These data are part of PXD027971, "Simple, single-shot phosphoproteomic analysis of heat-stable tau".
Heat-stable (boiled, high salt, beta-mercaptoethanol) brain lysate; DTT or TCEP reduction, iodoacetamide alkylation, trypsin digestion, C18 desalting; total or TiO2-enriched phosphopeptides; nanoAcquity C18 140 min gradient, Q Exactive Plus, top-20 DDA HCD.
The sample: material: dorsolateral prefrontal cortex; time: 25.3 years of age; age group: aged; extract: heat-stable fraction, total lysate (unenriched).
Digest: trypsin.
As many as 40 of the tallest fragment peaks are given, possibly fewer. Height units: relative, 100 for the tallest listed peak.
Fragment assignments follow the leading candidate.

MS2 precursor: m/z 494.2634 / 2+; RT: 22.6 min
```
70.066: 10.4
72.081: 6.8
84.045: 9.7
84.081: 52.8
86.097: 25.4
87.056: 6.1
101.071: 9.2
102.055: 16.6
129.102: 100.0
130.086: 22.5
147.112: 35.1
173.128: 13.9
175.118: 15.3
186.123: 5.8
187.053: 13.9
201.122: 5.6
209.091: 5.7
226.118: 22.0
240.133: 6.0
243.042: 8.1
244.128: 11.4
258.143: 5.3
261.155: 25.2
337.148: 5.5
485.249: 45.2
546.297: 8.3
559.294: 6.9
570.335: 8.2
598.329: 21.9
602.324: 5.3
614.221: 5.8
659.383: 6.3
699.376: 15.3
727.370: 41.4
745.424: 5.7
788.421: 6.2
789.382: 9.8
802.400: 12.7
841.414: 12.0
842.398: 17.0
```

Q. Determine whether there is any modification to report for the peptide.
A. No, none to report.

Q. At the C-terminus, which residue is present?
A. Residue: lysine (K).

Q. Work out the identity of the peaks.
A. y1 (147.112) | y2 (261.155) | b4 (485.249) | b5 (598.329) | b6 (727.370) | b7 (841.414) | y1-H2O (129.102) | y1-NH3 (130.086) | y2-NH3 (244.128) | a5 (570.335) | a6 (699.376) | immonium E-H2O (84.045) | immonium K-NH3 (84.081) | immonium L/I (86.097) | immonium N (87.056) | immonium Q (101.071) | immonium E (102.055)

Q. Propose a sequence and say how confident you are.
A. RQAEIENK
Conf.: near certain
Alternatives: none

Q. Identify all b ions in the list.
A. b4, b5, b6 and b7.

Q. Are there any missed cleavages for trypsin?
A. 1 skipped, after R1.

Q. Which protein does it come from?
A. Paralemmin-1 (PALM, A0A1D5Q535, Macaca mulatta), residues 177 to 184; the same sequence is also encoded elsewhere (other genes: 1).